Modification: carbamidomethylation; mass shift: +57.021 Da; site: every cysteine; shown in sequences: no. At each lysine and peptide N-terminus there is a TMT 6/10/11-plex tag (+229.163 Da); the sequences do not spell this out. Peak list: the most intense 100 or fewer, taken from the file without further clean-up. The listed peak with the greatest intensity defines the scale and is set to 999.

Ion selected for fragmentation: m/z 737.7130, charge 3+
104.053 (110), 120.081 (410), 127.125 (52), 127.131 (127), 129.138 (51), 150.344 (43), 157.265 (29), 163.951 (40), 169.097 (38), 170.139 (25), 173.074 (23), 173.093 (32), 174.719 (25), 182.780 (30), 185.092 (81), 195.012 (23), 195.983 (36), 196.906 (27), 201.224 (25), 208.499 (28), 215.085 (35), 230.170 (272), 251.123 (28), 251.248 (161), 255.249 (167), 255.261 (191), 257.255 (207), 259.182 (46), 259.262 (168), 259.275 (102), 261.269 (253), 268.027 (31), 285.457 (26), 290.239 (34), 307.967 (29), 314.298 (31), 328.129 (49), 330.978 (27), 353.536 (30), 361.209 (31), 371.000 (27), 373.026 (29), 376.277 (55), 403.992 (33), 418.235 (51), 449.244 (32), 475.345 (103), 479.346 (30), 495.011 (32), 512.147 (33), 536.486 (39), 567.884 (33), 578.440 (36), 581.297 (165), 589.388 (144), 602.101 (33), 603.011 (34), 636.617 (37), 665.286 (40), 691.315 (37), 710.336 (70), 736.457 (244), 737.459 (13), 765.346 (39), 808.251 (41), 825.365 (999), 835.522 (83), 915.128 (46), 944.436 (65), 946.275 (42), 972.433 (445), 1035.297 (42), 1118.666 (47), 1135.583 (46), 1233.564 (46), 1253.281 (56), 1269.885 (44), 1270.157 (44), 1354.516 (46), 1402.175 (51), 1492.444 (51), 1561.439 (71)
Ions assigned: 104.053 = M immonium, 120.081 = F immonium, 127.125 = reporter, 127.131 = reporter, 129.138 = reporter, 173.093 = int(TA), 230.170 = tag ion, 361.209 = b1, 418.235 = b2, 475.345 = y2, 581.297 = b3, 589.388 = y3, 710.336 = b4, 825.365 = b5, 835.522 = y5, 944.436 = a6, 972.433 = b6
Likeliest peptide: MGYEDFMTTAVFNKV - firm
Mods: only the fixed ones
Chemical formula: C95[13C]8H157N19[15N]2O28S2
Precursor error: +0.6 ppm
Matched intensity: 47%
Backbone bonds with an ion: 9 of 14
Precursor neutral mass: 2210.117 Da

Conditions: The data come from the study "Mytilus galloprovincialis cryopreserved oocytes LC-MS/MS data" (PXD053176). The origin of the sample is Mytilus galloprovincialis. Sample conditions: material: oocytes; multiplexed conditions: seawater control, DMSO 1.5 M, ethylene glycol 1.5 M, each cryoprotectant with flash freezing or monitored slow freezing; fraction: 7. Digest: trypsin. MS instrument: LTQ Orbitrap Elite.